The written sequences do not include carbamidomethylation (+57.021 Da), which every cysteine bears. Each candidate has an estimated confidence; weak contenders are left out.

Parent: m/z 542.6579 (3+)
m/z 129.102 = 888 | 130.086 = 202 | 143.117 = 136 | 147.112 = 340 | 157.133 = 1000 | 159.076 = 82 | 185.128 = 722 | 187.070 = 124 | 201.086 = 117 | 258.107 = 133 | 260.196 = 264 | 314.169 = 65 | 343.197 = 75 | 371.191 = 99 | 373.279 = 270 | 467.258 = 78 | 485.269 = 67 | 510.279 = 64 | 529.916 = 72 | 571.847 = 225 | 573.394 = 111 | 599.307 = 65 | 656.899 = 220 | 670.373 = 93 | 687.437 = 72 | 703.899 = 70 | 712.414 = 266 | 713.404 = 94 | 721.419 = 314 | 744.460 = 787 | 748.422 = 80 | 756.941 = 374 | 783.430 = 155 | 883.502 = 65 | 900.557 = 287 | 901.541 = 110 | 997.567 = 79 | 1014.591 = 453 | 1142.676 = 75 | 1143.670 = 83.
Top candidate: LAEGIKNGVGNSILIK
Est. probability: 0.99
Other candidates: n/a
Elemental formula: C72H128N20O22 | Monoisotopic mass: 1624.9512 Da | Precursor mass error: +0.4 ppm | Share of listed intensity explained: 90% | Backbone bonds with an ion: 14 of 15 | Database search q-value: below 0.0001
Labelled peaks: 157.133 (a2); 129.102 (y1-H2O); 744.460 (y7); 185.128 (b2); 1014.591 (y10); 756.941 (y15++); 147.112 (y1); 721.419 (y14++); 900.557 (y9); 373.279 (y3); 712.414 (y14-H2O++); 260.196 (y2); 571.847 (y11++); 656.899 (y13++); 130.086 (y1-NH3); 783.430 (b8); 258.107 (internal AEG); 187.070 (internal EG); 201.086 (internal AE); 573.394 (y5); 371.191 (b4); 1143.670 (y11 isotope); 159.076 (internal EG-CO); 748.422 (y15-NH3++); 997.567 (y10-NH3); 1142.676 (y11); 343.197 (a4); 687.437 (y6); 314.169 (b3)

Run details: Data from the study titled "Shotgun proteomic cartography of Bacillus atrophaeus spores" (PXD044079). Organism(s): Bacillus atrophaeus ATCC 9372. Sample details: strain: ATCC 9372; material: spores; extract: SDS-PAGE single band, trypsin digest. Proteolytic enzyme: trypsin. Which instrument? Q Exactive HF.